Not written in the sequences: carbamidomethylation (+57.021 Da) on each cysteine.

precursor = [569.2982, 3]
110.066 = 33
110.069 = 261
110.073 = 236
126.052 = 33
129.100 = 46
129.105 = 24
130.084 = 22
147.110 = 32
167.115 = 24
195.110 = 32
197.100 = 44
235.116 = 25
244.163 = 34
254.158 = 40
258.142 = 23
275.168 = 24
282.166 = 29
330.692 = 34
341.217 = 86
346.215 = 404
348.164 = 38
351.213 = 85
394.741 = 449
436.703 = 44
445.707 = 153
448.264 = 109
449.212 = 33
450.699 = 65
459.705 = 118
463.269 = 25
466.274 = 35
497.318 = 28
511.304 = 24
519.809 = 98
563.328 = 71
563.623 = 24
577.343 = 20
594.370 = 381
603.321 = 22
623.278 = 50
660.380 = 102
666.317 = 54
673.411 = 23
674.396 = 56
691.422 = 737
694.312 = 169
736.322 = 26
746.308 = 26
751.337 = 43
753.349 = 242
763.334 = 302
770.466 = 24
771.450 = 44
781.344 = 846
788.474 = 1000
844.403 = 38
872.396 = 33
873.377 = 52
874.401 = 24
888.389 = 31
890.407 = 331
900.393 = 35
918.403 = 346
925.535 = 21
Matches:
1. RYESSASHPPPRPPK: 0.99
Formula: C75H116N24O22; Calculated mass: 1704.8696 Da; Mass error: +1.9 ppm; Matched intensity: 81%; Observed mass: 1704.873 Da; Order taken from the database: R1-E3
Ion assignments:
y(1) 147.110
y(2) 244.163
y(3) 341.217
y(4) 497.318
y(5) 594.370
y(6) 691.422
y(6)++ 346.215
y(7) 788.474
y(7)++ 394.741
y(8) 925.535
y(8)++ 463.269
b(3) 449.212
b(5) 623.278
b(6) 694.312
b(7) 781.344
b(8) 918.403
b(8)++ 459.705
y(1)-NH3 130.084
y(5)-NH3 577.343
y(6)-NH3 674.396
y(7)-NH3 771.450
b(7)-H2O 763.334
b(8)-H2O 900.393
b(8)-H2O++ 450.699
a(6) 666.317
a(7) 753.349
a(8) 890.407
parent-NH3+++ 563.623
internal HP 235.116
internal PR 254.158
internal PPR 351.213
internal PPPR 448.264
imm. H 110.073

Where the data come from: Material from Homo sapiens was analysed. Recorded for this sample: clinical group: histologically normal; time: adult; material: CD8+ T cells; extract: basic reversed-phase peptide fractionation; method: basic reversed-phase fractionation, LTQ Orbitrap Elite; fraction: 16. Digestion: trypsin. Fragment ions were generated by HCD.